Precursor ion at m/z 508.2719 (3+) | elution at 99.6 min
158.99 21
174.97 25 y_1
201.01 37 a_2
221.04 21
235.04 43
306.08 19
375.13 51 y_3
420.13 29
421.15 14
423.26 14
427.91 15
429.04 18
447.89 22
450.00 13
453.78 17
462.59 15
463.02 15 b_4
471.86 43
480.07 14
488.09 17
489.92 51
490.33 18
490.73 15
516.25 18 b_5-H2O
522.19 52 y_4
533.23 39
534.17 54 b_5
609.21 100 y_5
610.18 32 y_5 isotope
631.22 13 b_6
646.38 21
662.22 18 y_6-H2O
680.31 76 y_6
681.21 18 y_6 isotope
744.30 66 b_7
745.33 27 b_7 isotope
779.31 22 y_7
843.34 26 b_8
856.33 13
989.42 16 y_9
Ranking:
- DIPHAPIVASFAER (0.99)
Theoretical neutral mass: 1521.7940 Da | Share of listed intensity explained: 58% | Cleavages seen: 9 of 13 | Order taken from the database: D1-H4, A12-E13

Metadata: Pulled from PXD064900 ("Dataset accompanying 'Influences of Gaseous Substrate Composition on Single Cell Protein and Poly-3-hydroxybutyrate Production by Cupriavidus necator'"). The sample under study is from Cupriavidus necator H16. Cupriavidus necator was grown in bioreactors on different H2:CO2 gas ratios (1:1, 3:1, 8:1) to study single cell protein and PHB production. Cell pellets were sampled on days 0, 1 and 7 for label-free proteomics to compare protein expression across gas ratios and time. Conditions of this sample: strain: H16 (ATCC 17699); material: cell pellet; medium: defined minimal medium DSM 55 modified. Proteins were proteolysed with trypsin. Spectrometer: Orbitrap Fusion Lumos. Fragments were measured at unit resolution, so match them within 0.5 m/z.